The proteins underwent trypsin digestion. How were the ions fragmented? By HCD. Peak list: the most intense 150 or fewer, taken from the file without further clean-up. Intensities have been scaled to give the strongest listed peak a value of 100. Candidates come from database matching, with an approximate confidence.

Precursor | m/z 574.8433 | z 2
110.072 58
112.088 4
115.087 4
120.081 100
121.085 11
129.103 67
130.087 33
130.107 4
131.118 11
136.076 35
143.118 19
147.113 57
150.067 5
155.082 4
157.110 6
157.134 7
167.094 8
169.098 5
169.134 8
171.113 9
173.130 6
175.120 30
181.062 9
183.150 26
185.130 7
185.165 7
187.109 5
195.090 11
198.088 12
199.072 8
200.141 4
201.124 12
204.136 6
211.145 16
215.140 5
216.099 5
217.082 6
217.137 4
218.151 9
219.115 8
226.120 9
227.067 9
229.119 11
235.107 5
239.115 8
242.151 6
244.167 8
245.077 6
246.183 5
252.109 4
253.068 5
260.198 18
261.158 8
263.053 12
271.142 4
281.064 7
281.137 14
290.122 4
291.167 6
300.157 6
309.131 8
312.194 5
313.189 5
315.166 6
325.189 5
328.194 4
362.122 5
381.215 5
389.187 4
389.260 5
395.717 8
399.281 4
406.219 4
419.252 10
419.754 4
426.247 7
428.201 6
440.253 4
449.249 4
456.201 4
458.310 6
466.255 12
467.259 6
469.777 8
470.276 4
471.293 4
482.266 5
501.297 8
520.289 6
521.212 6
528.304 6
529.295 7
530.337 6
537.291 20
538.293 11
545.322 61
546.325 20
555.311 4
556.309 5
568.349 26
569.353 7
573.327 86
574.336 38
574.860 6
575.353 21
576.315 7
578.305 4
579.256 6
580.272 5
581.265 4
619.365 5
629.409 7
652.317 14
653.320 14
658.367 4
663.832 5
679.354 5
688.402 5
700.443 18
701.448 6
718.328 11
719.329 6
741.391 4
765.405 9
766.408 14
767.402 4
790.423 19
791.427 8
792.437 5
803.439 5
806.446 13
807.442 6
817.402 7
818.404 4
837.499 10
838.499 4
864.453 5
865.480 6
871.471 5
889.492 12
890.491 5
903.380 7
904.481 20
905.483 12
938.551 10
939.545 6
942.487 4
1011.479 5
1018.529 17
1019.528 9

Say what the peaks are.
147.113,y1
260.198,y2
530.337,y5
629.409,y6
700.443,y7
837.499,y8
419.252,y8(2+)
938.551,y9
469.777,y9(2+)
211.145,b2
312.194,b3
449.249,b4
520.289,b5
619.365,b6
790.423,b8
395.717,b8(2+)
889.492,b9
129.103,y1-H2O
130.087,y1-NH3
658.367,b7-H2O
871.471,b9-H2O
183.150,a2
271.142,int VGN
110.072,imm H
130.107,y1-H2O+i
419.754,y8(2+)+i
470.276,y9(2+)+i
701.448,y7+i
791.427,b8+i
792.437,b8+2i
838.499,y8+i
890.491,b9+i

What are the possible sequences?
  PLTHAVGNVLK [very strong, 99%]

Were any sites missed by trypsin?
Zero missed sites.